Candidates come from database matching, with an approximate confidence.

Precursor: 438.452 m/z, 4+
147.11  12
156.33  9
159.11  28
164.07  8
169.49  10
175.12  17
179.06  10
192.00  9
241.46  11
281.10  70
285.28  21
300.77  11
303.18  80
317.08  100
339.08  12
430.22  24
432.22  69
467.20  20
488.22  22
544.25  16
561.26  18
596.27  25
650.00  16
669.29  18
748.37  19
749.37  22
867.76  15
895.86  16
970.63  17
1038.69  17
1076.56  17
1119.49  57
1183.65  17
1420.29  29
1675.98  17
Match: SVSHGSNHAQNAEEQR
Confidence in the match: 0.90
Matched intensity: 33%
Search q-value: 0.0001
Precursor neutral mass: 1749.779 Da
Residues the ladder does not order: S1-N7, H8-N11
Assigned peaks:
mz,ion
175.12,y1
303.18,y2
432.22,y3
561.26,y4
669.29,b7
1119.49,b11
159.11,a2

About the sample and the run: Organism: Mus musculus. Experimental condition: material: RNA pull-down eluate from differentiated neuronal cell lysate; extract: desthiobiotinylated RNA affinity purification. The sample was digested using trypsin. Spectra were acquired on Q Exactive HF. These are deconvoluted peaks, so an ion of higher charge, the precursor included, can appear at its 1+ m/z.